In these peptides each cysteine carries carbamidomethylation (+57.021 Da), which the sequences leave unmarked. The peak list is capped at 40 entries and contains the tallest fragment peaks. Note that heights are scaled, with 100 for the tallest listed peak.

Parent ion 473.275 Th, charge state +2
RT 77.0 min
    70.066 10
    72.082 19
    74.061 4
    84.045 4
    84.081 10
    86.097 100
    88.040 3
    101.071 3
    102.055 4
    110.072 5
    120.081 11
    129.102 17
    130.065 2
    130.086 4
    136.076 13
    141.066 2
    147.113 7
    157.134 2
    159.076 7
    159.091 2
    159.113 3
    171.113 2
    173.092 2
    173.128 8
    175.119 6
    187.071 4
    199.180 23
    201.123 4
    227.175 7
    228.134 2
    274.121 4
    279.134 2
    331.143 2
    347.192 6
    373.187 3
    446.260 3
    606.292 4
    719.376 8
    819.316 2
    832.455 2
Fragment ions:
| m/z | ion |
|---|---|
| 147.113 | y1 +K |
| 347.192 | y3 +AE |
| 446.260 | y4 +V |
| 606.292 | y5 +C |
| 719.376 | y6 +L |
| 832.455 | y7 +L |
| 227.175 | b2 +LL |
| 129.102 | y1-18 |
| 130.086 | y1-17 |
| 199.180 | a2 |
| 171.113 | internal-VA |
| 274.121 | internal-LC |
| 331.143 | internal-CVA |
| 373.187 | internal-LCV |
| 72.082 | V immonium |
| 84.045 | E-18 immonium |
| 84.081 | K-17 immonium |
| 86.097 | L/I immonium |
| 102.055 | E immonium |
Potential peptides:
1. LLLCVAEK [0.99]
Modified residues: only the fixed ones | Explained intensity: 70% | Bonds covered: 6 of 7 | Order taken from the database: A6-E7

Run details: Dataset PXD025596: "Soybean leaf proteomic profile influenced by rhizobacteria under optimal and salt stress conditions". Source organism: Glycine max. The sample: material: leaf; setting: growth chamber, vermiculite; time: 28 days after planting. The proteins had been digested by trypsin. The instrument in this experiment was Q Exactive HF.